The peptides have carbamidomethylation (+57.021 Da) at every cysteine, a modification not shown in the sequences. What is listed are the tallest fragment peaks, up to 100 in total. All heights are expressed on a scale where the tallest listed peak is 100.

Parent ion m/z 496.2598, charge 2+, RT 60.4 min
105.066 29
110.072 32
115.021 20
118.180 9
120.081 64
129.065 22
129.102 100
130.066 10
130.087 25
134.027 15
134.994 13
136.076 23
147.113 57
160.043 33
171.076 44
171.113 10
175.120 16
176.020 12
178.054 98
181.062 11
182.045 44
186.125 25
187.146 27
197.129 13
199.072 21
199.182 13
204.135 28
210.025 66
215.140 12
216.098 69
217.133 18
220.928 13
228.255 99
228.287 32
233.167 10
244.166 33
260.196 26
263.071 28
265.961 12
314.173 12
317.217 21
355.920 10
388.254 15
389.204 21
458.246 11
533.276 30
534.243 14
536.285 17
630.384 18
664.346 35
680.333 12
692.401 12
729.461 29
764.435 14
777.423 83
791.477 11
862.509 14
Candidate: DM(+15.99)VEIALGK
Probability correct: 0.90
Modifications: oxidation on M2
Mass error: -0.5 ppm
Intensity explained: 23%
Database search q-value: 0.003
Precursor neutral mass: 990.505 Da
Residues the ladder does not order: D1-M2, E4-I5
Marked peaks:
y1-H2O: 129.102
y1-NH3: 130.087
y1: 147.113
y2-H2O: 186.125
b2-CH4SO: 199.072
y2: 204.135
b2: 263.071
y3: 317.217
y4: 388.254
y6: 630.384
y7: 729.461

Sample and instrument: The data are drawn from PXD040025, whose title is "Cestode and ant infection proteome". The origin of the sample is Temnothorax nylanderi. The study asks how the cestode Anomotaenia brevis changes its ant intermediate host Temnothorax nylanderi, which lives longer and changes behaviour and colour when infected. Haemolymph proteomes of infected ants and uninfected ants were compared to find parasite-secreted proteins and shifts in host proteins. Protease for the digest: trypsin. The spectra come from Q Exactive HF, and fragmentation was by HCD.